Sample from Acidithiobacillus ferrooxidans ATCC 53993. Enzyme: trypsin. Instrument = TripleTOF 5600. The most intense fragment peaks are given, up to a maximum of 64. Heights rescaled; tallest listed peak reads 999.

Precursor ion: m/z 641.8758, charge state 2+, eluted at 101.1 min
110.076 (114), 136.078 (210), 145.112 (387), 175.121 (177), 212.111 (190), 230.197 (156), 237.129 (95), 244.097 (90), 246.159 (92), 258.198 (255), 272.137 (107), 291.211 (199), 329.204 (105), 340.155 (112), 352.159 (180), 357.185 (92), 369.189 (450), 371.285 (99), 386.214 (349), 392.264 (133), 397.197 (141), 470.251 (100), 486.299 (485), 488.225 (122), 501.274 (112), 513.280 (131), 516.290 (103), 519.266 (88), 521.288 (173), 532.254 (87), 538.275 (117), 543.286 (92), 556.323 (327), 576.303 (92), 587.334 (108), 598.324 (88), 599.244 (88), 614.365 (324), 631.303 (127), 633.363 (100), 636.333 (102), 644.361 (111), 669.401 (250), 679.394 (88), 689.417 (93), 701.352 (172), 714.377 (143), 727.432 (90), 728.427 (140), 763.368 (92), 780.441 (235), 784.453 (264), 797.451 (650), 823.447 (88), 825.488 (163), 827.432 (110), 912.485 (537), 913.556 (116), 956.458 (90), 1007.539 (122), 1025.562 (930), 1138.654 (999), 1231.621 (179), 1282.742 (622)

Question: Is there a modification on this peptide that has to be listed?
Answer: Yes, modified as follows: an iTRAQ 4-plex tag on the N-terminus.

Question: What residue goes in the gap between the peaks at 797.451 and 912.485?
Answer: The gap is 115.034, which matches aspartate (D), residue mass 115.027.

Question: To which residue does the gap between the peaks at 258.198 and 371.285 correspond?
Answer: gap=113.087; residue=leucine or isoleucine (L/I); residue mass=113.084

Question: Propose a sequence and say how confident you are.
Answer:
#1 (+144.10)-ILDQLGLPNR, 0.99

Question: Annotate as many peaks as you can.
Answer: {"y1+": 175.121, "a1+": 230.197, "b1+": 258.198, "y2-NH3+": 272.137, "y3-NH3+": 369.189, "b2+": 371.285, "y3+": 386.214, "b3+": 486.299, "y5+": 556.323, "b4+": 614.365, "precursor-NH3++": 633.363, "y6+": 669.401, "y7-NH3+": 780.441, "b6+": 784.453, "y7+": 797.451, "y8+": 912.485, "y9+": 1025.562}

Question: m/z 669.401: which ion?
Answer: For m/z 669.401, the assignment is y6+: the last 6 residues (LGLPNR), charge 1+.

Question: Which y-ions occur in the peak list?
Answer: y1, y3, y5, y6, y7, y8 and y9.

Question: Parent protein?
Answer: Flavin prenyltransferase UbiX (ubiX, A0A179BKN1), residues 189 to 198.